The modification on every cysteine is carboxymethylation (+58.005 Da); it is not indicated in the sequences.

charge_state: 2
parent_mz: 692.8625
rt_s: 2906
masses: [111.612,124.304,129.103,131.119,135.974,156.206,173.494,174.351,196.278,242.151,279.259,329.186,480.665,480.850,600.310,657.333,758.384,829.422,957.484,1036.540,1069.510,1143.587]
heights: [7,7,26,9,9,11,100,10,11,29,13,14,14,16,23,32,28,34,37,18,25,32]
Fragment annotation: y(6)+ = 600.31 | y(7)+ +G = 657.33 | y(8)+ +T = 758.38 | y(9)+ +A = 829.42 | y(10)+ +Q = 957.48 | y(12)+ +SV = 1143.59 | b(2)+ +LQ = 242.15 | b(3)+ +S = 329.19
First choice: LQSVQATGPSSPGR
Estimated confidence: 99%
Theoretical neutral mass: 1383.7106 Da
Intensity explained: 45%
Bond coverage: 7 of 13
Source protein: Colorectal mutant cancer protein (MCC, P23508)
Residues: 284-297
Precursor neutral mass: 1383.710 Da
Order taken from the database: L1-Q2, P9-R14

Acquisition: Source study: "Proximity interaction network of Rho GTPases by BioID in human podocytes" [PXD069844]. organism=Homo sapiens. The sample: material: immortalized podocytes, streptavidin pulldown; treatment: BioID bait Rac1; genotype: wild type. For digestion, trypsin was used. Note that the instrument was Orbitrap Fusion.